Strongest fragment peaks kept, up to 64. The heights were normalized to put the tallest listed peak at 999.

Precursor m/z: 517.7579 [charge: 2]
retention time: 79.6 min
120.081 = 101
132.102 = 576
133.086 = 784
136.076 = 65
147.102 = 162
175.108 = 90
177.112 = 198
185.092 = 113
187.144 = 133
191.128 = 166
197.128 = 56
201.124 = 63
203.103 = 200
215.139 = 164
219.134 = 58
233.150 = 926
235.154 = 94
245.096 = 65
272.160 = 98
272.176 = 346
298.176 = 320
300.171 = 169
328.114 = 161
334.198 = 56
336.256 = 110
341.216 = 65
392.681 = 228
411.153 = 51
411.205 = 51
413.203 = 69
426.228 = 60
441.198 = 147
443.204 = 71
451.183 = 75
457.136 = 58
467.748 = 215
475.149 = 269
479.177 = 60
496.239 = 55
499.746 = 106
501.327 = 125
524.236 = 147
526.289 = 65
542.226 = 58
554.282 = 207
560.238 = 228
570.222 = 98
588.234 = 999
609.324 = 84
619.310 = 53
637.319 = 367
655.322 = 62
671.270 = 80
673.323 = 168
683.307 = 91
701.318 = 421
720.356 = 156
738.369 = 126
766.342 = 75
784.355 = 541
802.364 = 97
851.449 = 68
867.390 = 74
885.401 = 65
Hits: {"M[+15.9949]PDDLLTTL": 0.99}
PTMs: oxidation on M1
Molecular formula: C44H75N9O17S
Monoisotopic mass: 1033.5002 Da
Error: +1.0 ppm
Bonds covered: 6 of 8
Taxon: Homo sapiens
Precursor neutral mass: 1033.501 Da
Ions assigned: y1 (132.102) | y2-H2O (215.139) | y2 (233.150) | b2 (245.096) | internal PDD (328.114) | y3 (334.198) | b4-CH4SO (411.153) | internal PDDL (441.198) | b4-H2O (457.136) | b4 (475.149) | b5-CH4SO (524.236) | internal PDDLL (554.282) | a5 (560.238) | b5-H2O (570.222) | b5 (588.234) | b6-CH4SO (637.319) | a6 (673.323) | b6-H2O (683.307) | b6 (701.318) | b7-CH4SO (738.369) | b7-H2O (784.355) | b7 (802.364) | b8-H2O (885.401)

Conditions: The sample under study is from Homo sapiens. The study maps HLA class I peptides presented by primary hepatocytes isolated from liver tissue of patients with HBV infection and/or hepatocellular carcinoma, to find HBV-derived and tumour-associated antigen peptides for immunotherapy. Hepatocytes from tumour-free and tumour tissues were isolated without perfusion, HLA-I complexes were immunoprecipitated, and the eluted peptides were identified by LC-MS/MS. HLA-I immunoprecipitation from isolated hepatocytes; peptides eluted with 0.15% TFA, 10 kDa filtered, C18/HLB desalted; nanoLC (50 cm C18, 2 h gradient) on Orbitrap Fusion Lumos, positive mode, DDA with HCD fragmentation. The sample: extract: HLA-I bound peptides (immunoprecipitation). Undigested sample; no protease applied. Instrument: Orbitrap Fusion Lumos, HCD.